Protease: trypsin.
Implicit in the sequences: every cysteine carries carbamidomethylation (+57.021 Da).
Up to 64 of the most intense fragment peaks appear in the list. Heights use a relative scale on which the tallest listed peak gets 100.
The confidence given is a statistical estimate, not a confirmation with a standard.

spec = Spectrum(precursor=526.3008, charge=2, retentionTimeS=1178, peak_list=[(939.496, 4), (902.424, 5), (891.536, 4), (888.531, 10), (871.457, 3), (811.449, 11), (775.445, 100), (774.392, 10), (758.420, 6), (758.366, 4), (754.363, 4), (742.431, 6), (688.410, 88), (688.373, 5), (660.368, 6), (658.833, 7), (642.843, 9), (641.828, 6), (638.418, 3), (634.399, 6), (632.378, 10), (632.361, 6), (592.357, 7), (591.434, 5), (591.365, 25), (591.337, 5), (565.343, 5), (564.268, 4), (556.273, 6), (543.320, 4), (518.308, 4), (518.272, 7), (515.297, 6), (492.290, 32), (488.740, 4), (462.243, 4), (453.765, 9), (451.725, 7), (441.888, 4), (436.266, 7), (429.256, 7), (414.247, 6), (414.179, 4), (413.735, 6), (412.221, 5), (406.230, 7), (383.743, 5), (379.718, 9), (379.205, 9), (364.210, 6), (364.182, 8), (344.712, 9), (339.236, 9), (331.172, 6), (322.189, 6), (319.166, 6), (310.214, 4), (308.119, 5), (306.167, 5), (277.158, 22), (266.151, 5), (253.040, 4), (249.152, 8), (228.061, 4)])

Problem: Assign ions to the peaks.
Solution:
y7	775.445
y6	688.410
y4	492.290
y5	591.365
b2	277.158
y8	888.531
y3	379.205
y6^2	344.712
y7-17^2	379.718
b3	364.182
y2	322.189
y7-17	758.420
int(PVL)	310.214

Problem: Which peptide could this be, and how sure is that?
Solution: YLSPVLGFR
Chance of being right: 99%
Could also be: none found